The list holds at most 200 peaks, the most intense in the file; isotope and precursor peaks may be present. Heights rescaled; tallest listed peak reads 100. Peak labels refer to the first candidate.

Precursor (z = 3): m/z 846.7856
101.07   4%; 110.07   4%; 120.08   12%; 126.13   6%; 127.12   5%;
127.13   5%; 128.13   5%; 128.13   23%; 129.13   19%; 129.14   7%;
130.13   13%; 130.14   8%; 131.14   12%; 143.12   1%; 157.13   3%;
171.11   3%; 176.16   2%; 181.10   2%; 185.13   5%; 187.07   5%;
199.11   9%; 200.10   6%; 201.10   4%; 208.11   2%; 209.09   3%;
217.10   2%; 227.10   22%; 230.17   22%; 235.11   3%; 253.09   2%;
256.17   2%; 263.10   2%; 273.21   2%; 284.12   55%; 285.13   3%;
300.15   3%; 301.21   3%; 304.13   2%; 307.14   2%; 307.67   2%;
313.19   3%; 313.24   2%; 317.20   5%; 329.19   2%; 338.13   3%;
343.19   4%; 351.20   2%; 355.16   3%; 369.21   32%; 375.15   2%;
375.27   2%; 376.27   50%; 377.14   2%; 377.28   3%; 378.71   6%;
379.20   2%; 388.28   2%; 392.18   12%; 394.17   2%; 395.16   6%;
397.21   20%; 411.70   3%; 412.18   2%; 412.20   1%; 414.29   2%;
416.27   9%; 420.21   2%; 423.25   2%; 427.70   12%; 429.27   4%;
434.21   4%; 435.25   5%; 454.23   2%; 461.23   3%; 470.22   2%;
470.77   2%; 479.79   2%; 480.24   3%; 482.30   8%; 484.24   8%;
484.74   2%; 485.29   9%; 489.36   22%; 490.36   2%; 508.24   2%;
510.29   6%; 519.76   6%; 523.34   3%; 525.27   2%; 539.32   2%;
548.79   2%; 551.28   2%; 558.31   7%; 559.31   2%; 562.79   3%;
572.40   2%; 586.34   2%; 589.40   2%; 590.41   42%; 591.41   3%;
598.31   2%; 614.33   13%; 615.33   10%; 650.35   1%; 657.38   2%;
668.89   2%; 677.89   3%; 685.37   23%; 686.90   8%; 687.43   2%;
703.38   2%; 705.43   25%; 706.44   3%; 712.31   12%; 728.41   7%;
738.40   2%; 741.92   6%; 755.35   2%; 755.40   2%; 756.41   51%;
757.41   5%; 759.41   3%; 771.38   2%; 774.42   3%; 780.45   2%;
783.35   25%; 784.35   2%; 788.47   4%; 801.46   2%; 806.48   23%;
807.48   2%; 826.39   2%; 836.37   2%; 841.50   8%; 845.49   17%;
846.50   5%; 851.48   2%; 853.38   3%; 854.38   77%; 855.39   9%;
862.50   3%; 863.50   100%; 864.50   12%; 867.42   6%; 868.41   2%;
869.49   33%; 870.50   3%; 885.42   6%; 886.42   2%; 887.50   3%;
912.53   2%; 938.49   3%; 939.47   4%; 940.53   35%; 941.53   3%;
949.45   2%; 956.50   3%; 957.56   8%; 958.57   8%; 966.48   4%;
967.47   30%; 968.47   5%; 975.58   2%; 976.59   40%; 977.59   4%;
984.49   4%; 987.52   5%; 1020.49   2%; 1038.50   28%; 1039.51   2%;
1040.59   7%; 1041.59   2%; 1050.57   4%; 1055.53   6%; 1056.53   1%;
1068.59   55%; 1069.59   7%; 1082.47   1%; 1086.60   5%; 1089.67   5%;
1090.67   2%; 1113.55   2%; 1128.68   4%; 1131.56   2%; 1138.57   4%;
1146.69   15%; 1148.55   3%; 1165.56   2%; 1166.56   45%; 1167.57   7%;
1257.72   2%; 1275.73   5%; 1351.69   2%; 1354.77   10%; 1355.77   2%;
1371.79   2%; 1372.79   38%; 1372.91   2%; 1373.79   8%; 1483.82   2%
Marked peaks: 376.27 y1, 489.36 y2, 590.41 y3, 705.43 y4, 806.48 y5, 863.50 y6, 976.59 y7, 1089.67 y8, 1146.69 y9, 1275.73 y10, 1372.79 y11, 686.90 y11^2, 317.20 b1, 416.27 b2, 712.31 b4, 783.35 b5, 854.38 b6, 967.47 b7, 1038.50 b8, 1166.56 b9, 572.40 y3-H2O, 687.43 y4-H2O, 788.47 y5-H2O, 423.25 y6-H2O^2, 479.79 y7-H2O^2, 1128.68 y9-H2O, 1257.72 y10-H2O, 1354.77 y11-H2O, 677.89 y11-H2O^2, 1483.82 y12-NH3, 741.92 y12-H2O^2, 485.29 b3-H3PO4, 614.33 b4-H3PO4, 685.37 b5-H3PO4, 756.41 b6-H3PO4, 836.37 b6-H2O, 869.49 b7-H3PO4, 949.45 b7-H2O, 940.53 b8-H3PO4, 1020.49 b8-H2O, 1068.59 b9-H3PO4, 1148.55 b9-H2O, 1351.69 b12-H3PO4, 388.28 a2, 755.35 a5, 826.39 a6, 939.47 a7, 1138.57 a9, 143.12 internal GL-CO, 157.13 internal AL-CO, 171.11 internal GL, 185.13 internal AL, 187.07 internal EG, 199.11 internal PE-CO, 200.10 internal AQ, 209.09 internal PE-H2O, 227.10 internal PE, 256.17 internal AAL, 284.12 internal PEG, 300.15 internal EGL, 313.19 internal LAQ, 355.16 internal QPE, 375.15 internal GTDT, 397.21 internal PEGL, 412.18 internal QPEG, 510.29 internal PEGLL, 101.07 immonium Q, 230.17 cleaved tag, 126.13 tag reporter, 127.12 tag reporter, 127.13 tag reporter, 128.13 tag reporter, 128.13 tag reporter, 129.13 tag reporter, 129.14 tag reporter, 130.13 tag reporter, 130.14 tag reporter, 131.14 tag reporter, 285.13 internal PEG isotope, 377.28 y1 isotope, 490.36 y2 isotope, 591.41 y3 isotope, 706.44 y4 isotope, 757.41 b6-H3PO4 isotope, 784.35 b5 isotope, 807.48 y5 isotope, 855.39 b6 isotope, 864.50 y6 isotope, 870.50 b7-H3PO4 isotope, 941.53 b8-H3PO4 isotope, 968.47 b7 isotope, 977.59 y7 isotope, 1039.51 b8 isotope, 1069.59 b9-H3PO4 isotope, 1090.67 y8 isotope, 1167.57 b9 isotope, 1355.77 y11-H2O isotope, 1373.79 y11 isotope
Top candidate: [TMT6plex]-SVS[Phospho]EAALAQPEGLLGTDTLK[TMT6plex]
Probability: 99%
Molecular formula: C102[13C]8H187N24[15N]2O39P
Calculated monoisotopic mass: 2537.3395 Da
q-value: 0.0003
Protein match: Hormone-sensitive lipase (Lipe, P54310)
Protein's organism: Mus musculus
Residues the ladder does not order: S3-E4

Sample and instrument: Sample from Mus musculus. Conditions of this sample: strain: C57BL/6J; material: quadriceps muscle; extract: TiO2 phosphopeptide enrichment (acetyl-lysine flow-through); sex: female; mixed groups: young, aged, aged + Corylin, pooled reference. Proteins were digested with trypsin. The instrument in this experiment was Orbitrap Fusion Lumos.